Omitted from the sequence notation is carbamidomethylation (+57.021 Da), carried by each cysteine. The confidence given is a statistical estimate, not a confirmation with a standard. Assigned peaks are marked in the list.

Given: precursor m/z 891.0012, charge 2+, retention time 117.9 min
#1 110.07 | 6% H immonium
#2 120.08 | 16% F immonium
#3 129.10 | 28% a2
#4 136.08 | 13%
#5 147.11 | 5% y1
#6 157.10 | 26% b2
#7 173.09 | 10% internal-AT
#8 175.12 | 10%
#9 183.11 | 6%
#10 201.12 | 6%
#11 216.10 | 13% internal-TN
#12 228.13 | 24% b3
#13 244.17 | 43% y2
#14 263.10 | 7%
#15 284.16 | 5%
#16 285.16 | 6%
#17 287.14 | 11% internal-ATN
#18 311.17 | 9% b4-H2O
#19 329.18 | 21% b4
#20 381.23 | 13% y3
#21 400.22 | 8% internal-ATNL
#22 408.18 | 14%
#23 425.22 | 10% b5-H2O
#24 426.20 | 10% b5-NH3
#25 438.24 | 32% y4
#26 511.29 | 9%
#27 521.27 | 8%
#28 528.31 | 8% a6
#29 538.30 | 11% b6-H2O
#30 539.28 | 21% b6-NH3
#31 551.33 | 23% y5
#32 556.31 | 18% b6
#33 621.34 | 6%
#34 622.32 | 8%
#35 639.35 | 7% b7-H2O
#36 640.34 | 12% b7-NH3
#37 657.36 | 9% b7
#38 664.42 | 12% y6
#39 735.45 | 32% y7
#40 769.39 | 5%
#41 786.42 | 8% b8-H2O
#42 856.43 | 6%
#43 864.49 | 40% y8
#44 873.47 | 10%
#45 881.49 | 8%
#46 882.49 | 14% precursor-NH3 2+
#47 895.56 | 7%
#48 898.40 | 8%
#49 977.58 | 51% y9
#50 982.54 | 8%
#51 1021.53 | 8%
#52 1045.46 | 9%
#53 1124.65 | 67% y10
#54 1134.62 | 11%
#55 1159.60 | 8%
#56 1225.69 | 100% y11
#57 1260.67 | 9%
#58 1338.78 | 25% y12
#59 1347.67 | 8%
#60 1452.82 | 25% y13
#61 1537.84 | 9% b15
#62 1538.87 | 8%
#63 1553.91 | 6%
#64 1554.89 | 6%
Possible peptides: {"GVATNLTFLEAIIGHPK": 0.99}
Formula: C82H133N21O23 | Calculated monoisotopic mass: 1779.9883 Da | Explained intensity: 78% | Bond coverage: 15 of 16 | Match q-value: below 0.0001

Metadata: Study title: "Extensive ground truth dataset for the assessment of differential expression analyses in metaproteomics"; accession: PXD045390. Enzyme: trypsin. The instrument was Orbitrap Exploris 480, and the fragmentation method was HCD.